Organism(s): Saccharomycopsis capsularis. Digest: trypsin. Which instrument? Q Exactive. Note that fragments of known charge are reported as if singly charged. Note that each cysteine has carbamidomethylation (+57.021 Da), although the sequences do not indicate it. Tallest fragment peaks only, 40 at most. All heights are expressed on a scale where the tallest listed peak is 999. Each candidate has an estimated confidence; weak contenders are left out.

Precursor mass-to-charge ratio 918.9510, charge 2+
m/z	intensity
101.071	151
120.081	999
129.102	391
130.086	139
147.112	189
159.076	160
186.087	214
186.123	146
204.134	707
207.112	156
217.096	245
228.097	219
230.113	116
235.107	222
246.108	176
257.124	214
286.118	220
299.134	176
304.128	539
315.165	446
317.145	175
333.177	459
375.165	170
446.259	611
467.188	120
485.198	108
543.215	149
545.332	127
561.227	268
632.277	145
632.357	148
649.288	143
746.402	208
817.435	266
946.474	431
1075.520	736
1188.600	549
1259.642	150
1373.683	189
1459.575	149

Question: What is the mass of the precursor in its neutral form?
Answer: By the relation M = (m/z − 1.00728) × 2, M is 1835.887 Da.

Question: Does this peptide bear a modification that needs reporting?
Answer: No reportable modification.

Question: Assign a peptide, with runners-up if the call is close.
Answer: FSSAANALEEANSVIEGK (confidence 0.99)

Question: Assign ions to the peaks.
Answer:
- 120.081: imm F
- 129.102: y1-H2O
- 130.086: y1-NH3
- 147.112: y1
- 159.076: internal SA
- 186.087: internal AN
- 186.123: y2-H2O
- 204.134: y2
- 207.112: a2
- 217.096: b2-H2O
- 228.097: internal SSA-H2O
- 230.113: internal SAA
- 235.107: b2
- 246.108: internal SSA
- 257.124: internal AAN
- 304.128: b3-H2O
- 315.165: y3-H2O
- 317.145: internal SSAA
- 333.177: y3
- 375.165: b4-H2O
- 446.259: y4
- 545.332: y5
- 561.227: b6-NH3
- 632.357: y6
- 649.288: b7
- 746.402: y7
- 817.435: y8
- 946.474: y9
- 1075.520: y10
- 1188.600: y11
- 1259.642: y12
- 1373.683: y13

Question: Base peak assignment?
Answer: At m/z 120.081: imm F, corresponding to the immonium ion of phenylalanine.